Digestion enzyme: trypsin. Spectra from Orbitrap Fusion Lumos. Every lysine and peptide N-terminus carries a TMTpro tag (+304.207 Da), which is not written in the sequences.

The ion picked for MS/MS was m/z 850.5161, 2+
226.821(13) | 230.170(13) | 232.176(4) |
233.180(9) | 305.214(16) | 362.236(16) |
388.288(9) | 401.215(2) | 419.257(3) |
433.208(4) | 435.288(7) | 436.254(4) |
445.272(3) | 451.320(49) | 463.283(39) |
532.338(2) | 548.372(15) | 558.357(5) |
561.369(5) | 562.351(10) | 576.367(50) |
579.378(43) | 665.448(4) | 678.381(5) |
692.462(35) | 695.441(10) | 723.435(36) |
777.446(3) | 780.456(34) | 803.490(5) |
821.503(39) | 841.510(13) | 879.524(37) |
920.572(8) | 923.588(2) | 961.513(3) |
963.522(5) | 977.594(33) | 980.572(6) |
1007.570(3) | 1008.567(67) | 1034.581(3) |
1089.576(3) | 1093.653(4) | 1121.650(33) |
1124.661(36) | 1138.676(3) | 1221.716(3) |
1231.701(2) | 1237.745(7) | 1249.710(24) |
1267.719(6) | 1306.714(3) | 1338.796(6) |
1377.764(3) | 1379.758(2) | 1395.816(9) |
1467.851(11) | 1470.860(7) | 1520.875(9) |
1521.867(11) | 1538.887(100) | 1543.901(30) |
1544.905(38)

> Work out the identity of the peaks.
451.32 y1 | 579.38 y2 | 692.46 y3 | 821.50 y4 | 920.57 y5 | 977.59 y6 | 1124.66 y7 | 1237.75 y8 | 1338.80 y9 | 362.24 b1 | 463.28 b2 | 576.37 b3 | 723.44 b4 | 780.46 b5 | 879.52 b6 | 1008.57 b7 | 1121.65 b8 | 1249.71 b9 | 561.37 y2-H2O | 562.35 y2-NH3 | 803.49 y4-H2O | 445.27 b2-H2O | 558.36 b3-H2O | 1231.70 b9-H2O | 435.29 a2 | 548.37 a3 | 695.44 a4 | 980.57 a7 | 1093.65 a8 | 1221.72 a9 | 841.51 p-H2O^2 | 433.21 internal FGVE | 305.21 whole tag

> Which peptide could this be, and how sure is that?
  GTIFGVEIQK [99%]